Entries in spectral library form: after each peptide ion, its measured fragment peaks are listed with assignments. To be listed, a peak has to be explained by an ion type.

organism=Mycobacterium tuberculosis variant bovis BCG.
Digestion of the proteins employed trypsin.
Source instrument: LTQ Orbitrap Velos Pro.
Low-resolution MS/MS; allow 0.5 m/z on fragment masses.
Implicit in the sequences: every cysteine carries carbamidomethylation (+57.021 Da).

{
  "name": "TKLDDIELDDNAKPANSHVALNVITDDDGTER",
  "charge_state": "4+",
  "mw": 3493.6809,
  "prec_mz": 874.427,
  "mz": [462.33,660.21,692.36,693.29,716.97,754.64,792.62,807.41,825.76,908.38,909.40,935.45,1012.32,1021.50,1022.47,1051.91,1089.57,1120.55,1234.59,1235.60,1237.82],
  "abundance": [6,11,6,17,28,15,53,12,100,36,14,9,12,39,17,16,47,7,10,7,6],
  "ann": ["y4","b18(3+)","y6","b19(3+)","b20(3+)","b21(3+)","b22(3+)","y7","b23(3+)","y8","y8 M+1","b26(3+)","y19(2+) or b28(3+)","y9","y9 M+1","y29(3+)","y30(3+)","y10","y11","y11 M+1","b23(2+)"]
}
Probability correct: 0.99

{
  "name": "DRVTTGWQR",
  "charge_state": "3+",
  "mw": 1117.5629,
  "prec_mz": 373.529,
  "mz": [175.09,236.65,273.61,278.16,303.20,306.74,324.25,408.78,489.32,546.34,573.35,630.36],
  "abundance": [36,15,70,54,80,48,33,71,100,70,61,36],
  "ann": ["y1","b4(2+)","y4(2+)","b5-H2O(2+)","y2","b6-H2O(2+)","y5(2+)","b7(2+)","y3","y4","b5","b6"]
}
Probability correct: 0.99